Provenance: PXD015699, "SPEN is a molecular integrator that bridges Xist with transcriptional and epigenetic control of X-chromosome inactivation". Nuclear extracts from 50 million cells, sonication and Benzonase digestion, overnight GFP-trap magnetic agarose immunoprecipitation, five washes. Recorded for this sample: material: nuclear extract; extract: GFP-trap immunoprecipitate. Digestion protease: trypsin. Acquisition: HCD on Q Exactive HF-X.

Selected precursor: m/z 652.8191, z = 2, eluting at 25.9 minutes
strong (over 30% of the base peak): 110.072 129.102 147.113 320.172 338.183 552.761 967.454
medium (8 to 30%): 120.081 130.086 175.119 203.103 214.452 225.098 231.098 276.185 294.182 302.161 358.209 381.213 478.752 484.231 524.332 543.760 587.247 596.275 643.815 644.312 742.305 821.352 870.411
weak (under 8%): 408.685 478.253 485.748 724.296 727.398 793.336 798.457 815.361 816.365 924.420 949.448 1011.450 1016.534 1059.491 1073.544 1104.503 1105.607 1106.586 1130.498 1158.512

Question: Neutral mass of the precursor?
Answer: 1303.624 Da, which is the difference m/z − 1.00728 multiplied by 2.

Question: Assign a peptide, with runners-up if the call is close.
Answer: LSHPKDMDSFK
ID confidence: firm, 99%

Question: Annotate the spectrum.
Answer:
110.072: imm H
120.081: imm F
129.102: y1-H2O
130.086: y1-NH3
147.113: y1
225.098: SH internal
294.182: y2
320.172: b3-H2O
338.183: b3
381.213: y3
484.231: y8++
543.760: y9-H2O++
552.761: y9++
587.247: PKDMD internal
596.275: y10++
643.815: parent-H2O++
644.312: parent-NH3++
724.296: y6-H2O
742.305: y6
870.411: y7
924.420: b8
949.448: y8-H2O
967.454: y8
1011.450: b9
1104.503: y9
1158.512: b10

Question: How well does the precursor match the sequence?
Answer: Computed m/z 652.8188, giving +0.4 ppm error.

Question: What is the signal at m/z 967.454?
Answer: The peak at m/z 967.454 is the ion y8, which here means the last 8 residues (PKDMDSFK), charge 1+.